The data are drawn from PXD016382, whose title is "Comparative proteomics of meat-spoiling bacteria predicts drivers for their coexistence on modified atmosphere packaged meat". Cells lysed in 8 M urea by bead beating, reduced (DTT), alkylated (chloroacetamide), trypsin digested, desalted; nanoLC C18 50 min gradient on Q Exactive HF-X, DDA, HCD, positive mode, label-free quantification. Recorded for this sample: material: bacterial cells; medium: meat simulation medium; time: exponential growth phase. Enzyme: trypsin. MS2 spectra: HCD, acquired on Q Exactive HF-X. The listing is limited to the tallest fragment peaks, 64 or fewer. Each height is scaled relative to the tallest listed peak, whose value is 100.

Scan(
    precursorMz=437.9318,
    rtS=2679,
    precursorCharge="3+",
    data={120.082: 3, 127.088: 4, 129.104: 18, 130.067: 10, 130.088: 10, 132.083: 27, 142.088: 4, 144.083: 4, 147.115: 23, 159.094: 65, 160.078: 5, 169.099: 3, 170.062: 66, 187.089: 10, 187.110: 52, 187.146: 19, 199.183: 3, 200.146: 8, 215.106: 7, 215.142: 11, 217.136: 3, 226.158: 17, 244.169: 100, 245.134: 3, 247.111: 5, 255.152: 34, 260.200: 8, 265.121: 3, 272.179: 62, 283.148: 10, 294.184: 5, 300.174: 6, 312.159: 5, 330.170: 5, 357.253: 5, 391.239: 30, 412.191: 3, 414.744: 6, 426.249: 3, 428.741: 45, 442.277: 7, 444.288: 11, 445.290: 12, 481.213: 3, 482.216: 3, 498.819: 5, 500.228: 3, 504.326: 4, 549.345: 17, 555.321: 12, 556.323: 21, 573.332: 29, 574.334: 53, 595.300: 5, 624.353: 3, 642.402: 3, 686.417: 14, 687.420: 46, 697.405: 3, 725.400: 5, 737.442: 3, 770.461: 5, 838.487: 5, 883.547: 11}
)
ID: DVTLLQRPELK [0.99]
Elemental formula: C58H102N16O18; Precursor mass error: +13.5 ppm; Observed mass: 1310.774 Da; Order not fixed by the main ion series: D1-V2, R7-E9
Explained peaks: y1 147.115; y2 260.200; y5 642.402; y6 770.461; y7 883.547; y7++ 442.277; y8++ 498.819; y9++ 549.345; b2 215.106; y1-H2O 129.104; y1-NH3 130.088; b10-H2O++ 574.334; a2 187.110
Likely co-fragmented peptide: WIESLPK, 2+, precursor 436.75. Ions: y2 244.169; b2 300.174; y3 357.253; y4 444.288; y5 573.332; y6 686.417